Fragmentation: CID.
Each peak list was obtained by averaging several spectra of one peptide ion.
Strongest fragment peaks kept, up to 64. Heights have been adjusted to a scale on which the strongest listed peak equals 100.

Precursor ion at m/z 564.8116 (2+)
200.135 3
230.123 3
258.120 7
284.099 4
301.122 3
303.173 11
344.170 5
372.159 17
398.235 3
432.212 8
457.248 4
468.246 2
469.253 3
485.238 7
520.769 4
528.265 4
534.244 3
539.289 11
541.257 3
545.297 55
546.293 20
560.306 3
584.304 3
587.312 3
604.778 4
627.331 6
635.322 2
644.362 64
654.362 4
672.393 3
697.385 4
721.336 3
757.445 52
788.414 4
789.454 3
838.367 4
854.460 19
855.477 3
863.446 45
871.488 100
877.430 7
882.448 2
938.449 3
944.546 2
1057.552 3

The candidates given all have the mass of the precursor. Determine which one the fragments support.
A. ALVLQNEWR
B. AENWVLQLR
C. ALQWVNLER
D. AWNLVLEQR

Best fit: D
Counting the matched b and y ions gives 1 for A, 1 for B, 1 for C and 12 for D.

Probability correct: 99%
Interpreted peaks:
230.123: a2
258.120: b2
301.122: internal-WN
303.173: y2
344.170: a3
372.159: b3
432.212: y3
457.248: a4
485.238: b4
520.769: y8-NH3 2+
528.265: y4-NH3
545.297: y4
546.293: y4 isotope
584.304: b5
627.331: y5-NH3
644.362: y5
697.385: b6
757.445: y6
854.460: y7-NH3
855.477: y7-NH3 isotope
871.488: y7
1057.552: y8